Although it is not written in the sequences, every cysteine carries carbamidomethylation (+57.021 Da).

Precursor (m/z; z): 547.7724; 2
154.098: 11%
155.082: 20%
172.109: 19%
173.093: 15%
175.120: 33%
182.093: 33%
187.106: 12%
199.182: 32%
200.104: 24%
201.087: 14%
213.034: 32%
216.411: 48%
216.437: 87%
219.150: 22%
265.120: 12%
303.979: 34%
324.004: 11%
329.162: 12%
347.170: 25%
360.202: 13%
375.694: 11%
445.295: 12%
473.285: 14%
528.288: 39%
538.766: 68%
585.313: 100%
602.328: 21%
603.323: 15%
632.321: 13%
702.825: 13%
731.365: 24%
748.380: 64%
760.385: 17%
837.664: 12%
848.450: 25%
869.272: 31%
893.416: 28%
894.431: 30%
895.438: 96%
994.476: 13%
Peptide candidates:
  QAFYGPQQR - high, 99%
Modifications: none
Elemental formula: C49H71N15O14
Theoretical neutral mass: 1093.5305 Da
Error: -0.2 ppm
Share of listed intensity explained: 46%
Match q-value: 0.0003
From protein: Peroxiredoxin-like 2A (prxl2a, Q6PBP3)
Stretches of unproven order: Q1-A2, P6-Q8
Peak labels: 585.313 [y5+], 895.438 [y7+], 538.766 [precursor-H2O++], 748.380 [y6+], 528.288 [y4+], 182.093 [b2-H2O+], 175.120 [y1+], 347.170 [b3+], 200.104 [b2+], 155.082 [internal-GP], 172.109 [a2+], 329.162 [b3-H2O+]

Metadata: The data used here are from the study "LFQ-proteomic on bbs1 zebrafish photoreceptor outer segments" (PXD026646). Taxonomy: Danio rerio. Conditions of this sample: material: photoreceptor outer segments (retina); genotype: bbs1 knockout; time: adult, 5 months; extract: sucrose gradient enriched outer segments. Proteins were cut into peptides with trypsin. Run on Q Exactive HF, fragmented with HCD.